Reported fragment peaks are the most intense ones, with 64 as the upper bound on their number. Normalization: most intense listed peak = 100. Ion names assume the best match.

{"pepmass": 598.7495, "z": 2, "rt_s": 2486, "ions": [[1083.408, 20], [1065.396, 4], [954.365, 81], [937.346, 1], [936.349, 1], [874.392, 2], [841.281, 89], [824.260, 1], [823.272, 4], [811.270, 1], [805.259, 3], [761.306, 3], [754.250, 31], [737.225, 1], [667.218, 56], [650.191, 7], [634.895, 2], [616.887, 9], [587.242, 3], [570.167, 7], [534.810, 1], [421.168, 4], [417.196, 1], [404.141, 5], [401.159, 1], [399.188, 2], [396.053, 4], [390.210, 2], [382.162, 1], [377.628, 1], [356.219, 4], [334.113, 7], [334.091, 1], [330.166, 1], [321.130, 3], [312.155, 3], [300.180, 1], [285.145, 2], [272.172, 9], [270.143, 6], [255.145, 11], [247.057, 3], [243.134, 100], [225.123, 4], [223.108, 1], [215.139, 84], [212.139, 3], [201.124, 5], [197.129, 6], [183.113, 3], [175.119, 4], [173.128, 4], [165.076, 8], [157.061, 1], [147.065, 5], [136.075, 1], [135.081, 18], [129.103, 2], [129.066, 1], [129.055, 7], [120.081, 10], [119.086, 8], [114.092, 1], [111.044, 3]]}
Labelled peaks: b2 243.134, y7 841.281, a2 215.139, y8 954.365, y5 667.218, y6 754.250, y9 1083.408, y2-NH3 255.145, y2 272.172, y4 570.167, y5^2+ 334.113, y5-NH3 650.191, IS internal 201.124, y3-NH3 404.141, y1 175.119, IS-CO internal 173.128, y3 421.168, y7-H2O 823.272, PC[+45.9877]C[+45.9877] internal 396.053, b3 356.219, b2-H2O 225.123, y9-H2O 1065.396, IS-H2O internal 183.113, EIS-H2O internal 312.155, PC[+45.9877] internal 247.057, y8-NH3 937.346, y6^2+ 377.628, EIS internal 330.166, y8-H2O 936.349, y7-NH3 824.260, SPC[+45.9877] internal 334.091, y6-NH3 737.225, EISS internal 417.196
Top hit: IEISSPC[+45.9877]C[+45.9877]PR
Assignment confidence: very strong
PTMs: methylthio (MMTS) blocking on C7 and methylthio (MMTS) blocking on C8
Formula: C47H81N13O15S4
Mass error: -1.1 ppm
Explained intensity: 82%
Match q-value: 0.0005
From protein: Keratinocyte proline-rich protein (KPRP, Q5T749)
Residues: 327-336
Taxon: Homo sapiens
Neutral mass: 1195.484 Da
Stretches of unproven order: none

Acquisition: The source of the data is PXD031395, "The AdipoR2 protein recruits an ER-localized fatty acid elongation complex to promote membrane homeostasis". The study covers Caenorhabditis elegans and Homo sapiens. Sample conditions: strain: HEK293; material: cells; genotype: HA::AdipoR2 stable expression; extract: anti-HA immunoprecipitate; method: Q Exactive HF, HCD. The enzyme used for digestion was trypsin. The experiment used HCD for fragmentation.